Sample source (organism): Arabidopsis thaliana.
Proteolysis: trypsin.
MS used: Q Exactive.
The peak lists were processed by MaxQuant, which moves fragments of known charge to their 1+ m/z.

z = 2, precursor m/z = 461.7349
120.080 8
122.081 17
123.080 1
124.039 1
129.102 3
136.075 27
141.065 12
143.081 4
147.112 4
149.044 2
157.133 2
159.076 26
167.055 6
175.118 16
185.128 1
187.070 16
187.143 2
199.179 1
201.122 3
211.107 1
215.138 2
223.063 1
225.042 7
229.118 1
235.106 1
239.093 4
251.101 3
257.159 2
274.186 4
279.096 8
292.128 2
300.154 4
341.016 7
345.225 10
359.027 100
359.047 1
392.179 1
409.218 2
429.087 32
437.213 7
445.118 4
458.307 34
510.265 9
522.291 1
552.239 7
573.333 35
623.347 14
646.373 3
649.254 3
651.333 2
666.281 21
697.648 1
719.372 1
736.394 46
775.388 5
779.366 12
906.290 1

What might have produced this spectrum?
GEYDLAVR
Assignment confidence: secure

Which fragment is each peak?
136.075 Imm-Y, 159.076 a2, 175.118 y1, 187.070 b2, 257.159 y2-NH3, 274.186 y2, 300.154 internal-DLA, 345.225 y3, 392.179 internal-YDL, 458.307 y4, 573.333 y5, 719.372 y6-NH3, 736.394 y6

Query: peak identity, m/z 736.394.
The signal at m/z 736.394 corresponds to y6, namely the last 6 residues (YDLAVR), charge 1+.

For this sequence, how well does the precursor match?
The calculated value is m/z 461.7351, and the resulting error is -0.4 ppm.

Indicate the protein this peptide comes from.
Exocyst complex component SEC5A (SEC5A, Q8S3U9), residues 363 to 370; number of other genes with the same peptide: 8.

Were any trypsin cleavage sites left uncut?
No missed sites.